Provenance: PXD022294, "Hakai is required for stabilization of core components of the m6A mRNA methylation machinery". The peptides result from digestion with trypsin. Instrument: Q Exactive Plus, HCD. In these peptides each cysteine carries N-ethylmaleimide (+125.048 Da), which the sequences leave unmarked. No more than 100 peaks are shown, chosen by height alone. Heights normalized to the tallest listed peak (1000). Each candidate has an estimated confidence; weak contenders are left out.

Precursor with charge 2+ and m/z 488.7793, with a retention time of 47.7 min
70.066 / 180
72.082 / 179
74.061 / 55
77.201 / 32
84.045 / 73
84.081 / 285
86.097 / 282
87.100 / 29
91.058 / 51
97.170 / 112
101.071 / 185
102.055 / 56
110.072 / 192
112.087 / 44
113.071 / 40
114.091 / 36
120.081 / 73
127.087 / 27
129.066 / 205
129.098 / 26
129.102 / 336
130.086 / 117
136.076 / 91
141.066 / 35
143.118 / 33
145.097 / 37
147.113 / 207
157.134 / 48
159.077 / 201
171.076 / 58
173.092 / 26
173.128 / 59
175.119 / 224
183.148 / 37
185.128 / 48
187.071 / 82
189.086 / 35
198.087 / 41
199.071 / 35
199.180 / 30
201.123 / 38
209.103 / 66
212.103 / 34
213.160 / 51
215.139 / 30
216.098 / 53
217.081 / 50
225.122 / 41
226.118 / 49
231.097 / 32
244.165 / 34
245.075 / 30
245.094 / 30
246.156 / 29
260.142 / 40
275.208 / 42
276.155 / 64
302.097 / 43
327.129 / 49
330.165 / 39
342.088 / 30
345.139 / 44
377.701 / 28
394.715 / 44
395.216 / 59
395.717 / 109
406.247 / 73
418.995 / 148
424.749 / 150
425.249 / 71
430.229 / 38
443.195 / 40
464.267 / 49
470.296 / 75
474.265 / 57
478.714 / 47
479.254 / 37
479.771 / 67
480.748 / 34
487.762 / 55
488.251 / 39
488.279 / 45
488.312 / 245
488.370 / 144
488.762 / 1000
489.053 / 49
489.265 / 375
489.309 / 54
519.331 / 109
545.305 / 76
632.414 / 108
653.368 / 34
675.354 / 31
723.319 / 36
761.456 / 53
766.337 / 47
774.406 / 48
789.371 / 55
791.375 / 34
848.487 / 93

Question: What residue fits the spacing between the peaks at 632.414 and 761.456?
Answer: The gap amounts to 129.042; the matching residue is glutamate (E) at residue mass 129.043.

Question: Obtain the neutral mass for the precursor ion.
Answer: First m/z − 1.00728, then × 2: 975.544 Da.

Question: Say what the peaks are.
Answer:
mz,ion
84.045,imm(E-H2O)
84.081,imm(K-NH3)
86.097,imm(L/I)
87.100,imm(L/I) isotope
101.071,a2
102.055,imm(E)
129.066,b2
129.102,y1-H2O
130.086,y1-NH3
147.113,y1
198.087,b3-H2O
216.098,b3
275.208,y2
327.129,b4-H2O
330.165,int SEI
345.139,b4
406.247,y3
424.749,y7++
425.249,y7++ isotope
479.771,parent-H2O++
519.331,y4
632.414,y5
761.456,y6
848.487,y7

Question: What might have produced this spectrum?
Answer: GASEIIMKK
Reliability: almost certain

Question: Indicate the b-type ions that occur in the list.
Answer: b2, b3 and b4.